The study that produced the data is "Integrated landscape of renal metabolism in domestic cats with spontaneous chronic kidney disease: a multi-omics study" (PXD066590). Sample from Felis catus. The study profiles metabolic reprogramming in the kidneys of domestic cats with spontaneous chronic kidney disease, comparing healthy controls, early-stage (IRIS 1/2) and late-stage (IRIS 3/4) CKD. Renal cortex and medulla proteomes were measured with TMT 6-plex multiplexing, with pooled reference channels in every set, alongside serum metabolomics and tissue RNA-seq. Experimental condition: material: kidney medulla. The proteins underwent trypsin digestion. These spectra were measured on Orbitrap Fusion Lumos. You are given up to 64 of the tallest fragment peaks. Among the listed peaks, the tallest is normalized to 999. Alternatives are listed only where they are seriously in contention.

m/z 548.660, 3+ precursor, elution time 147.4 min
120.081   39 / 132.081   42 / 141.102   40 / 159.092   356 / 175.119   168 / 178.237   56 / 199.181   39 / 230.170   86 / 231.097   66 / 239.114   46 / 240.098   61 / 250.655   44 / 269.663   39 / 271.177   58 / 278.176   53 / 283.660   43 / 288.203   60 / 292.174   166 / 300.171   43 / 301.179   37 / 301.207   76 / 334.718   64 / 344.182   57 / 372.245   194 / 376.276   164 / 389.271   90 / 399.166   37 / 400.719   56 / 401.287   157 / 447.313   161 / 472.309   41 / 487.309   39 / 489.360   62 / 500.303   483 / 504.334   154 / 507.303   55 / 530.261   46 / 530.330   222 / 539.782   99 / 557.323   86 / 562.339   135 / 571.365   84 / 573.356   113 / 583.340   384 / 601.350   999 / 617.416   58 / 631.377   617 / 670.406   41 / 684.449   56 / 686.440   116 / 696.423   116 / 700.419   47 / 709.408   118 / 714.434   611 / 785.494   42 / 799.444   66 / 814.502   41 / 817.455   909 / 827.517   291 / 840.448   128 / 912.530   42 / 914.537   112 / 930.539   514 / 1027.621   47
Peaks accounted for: imm. W at 159.09, y(1) at 175.12, tag ion at 230.17, internal TE at 231.10, y(2)-NH3 at 271.18, y(2) at 288.20, internal LW at 300.17, b(1) at 301.21, internal TEL at 344.18, b(2) at 372.25, y(6)-NH3++ at 400.72, y(3) at 401.29, a(3) at 472.31, b(3) at 500.30, internal LWTE at 530.26, y(4) at 530.33, a(4) at 573.36, b(4)-H2O at 583.34, b(4) at 601.35, y(5) at 631.38, a(5) at 686.44, b(5)-H2O at 696.42, b(5) at 714.43, y(6)-H2O at 799.44, y(6) at 817.46, b(6) at 827.52, y(7)-H2O at 912.53, y(7) at 930.54
Rank 1: (tmt)-AAQTLLWTELIR (prob. 99%)
Molecular formula: C73[13C]4H127N18[15N]O20 | Monoisotopic mass: 1642.9609 Da | Bonds covered: 11 of 11 | Species: Felis catus | Precursor neutral mass: 1642.958 Da | Order not shown by the fragments: none